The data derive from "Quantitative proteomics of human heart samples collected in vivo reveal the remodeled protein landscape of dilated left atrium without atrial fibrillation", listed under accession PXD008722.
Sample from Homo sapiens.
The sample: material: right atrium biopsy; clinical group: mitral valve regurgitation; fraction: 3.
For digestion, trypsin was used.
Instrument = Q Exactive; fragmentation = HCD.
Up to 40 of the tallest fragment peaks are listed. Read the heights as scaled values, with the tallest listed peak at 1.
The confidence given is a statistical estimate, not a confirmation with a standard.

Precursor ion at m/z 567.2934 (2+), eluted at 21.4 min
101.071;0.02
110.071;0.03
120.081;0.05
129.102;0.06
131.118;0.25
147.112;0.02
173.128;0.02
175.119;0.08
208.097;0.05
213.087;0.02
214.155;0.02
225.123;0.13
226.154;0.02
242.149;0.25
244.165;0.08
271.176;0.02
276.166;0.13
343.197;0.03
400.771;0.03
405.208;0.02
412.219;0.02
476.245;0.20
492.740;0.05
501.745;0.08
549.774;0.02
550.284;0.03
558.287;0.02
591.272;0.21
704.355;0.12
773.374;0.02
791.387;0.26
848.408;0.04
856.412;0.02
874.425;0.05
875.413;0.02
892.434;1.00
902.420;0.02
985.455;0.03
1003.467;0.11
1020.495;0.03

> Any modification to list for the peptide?
Negative.

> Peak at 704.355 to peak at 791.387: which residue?
A residue mass of 87.032, that of serine (S), matches the observed gap of 87.032.

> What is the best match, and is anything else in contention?
LQTSLDAETR
Probability: 99%

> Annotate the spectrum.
{"immonium Q": 101.071, "y1": 175.119, "a2": 214.155, "b2-17": 225.123, "b2": 242.149, "y2": 276.166, "b3": 343.197, "y3": 405.208, "b4-18": 412.219, "y4": 476.245, "y9-18^2": 501.745, "precursor-18^2": 558.287, "y5": 591.272, "y6": 704.355, "y7-18": 773.374, "y7": 791.387, "y8-18": 874.425, "y8-17": 875.413, "y8": 892.434, "y9-17": 1003.467, "y9": 1020.495}

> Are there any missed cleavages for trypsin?
Missed sites: 0.

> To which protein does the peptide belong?
Myosin-6 (MYH6, P13533), residues 1599 to 1608 (not unique: other genes encoding it, 1).

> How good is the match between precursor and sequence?
-0.1 ppm, based on a calculated m/z of 567.2935.

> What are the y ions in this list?
y1, y2, y3, y4, y5, y6, y7, y8 and y9.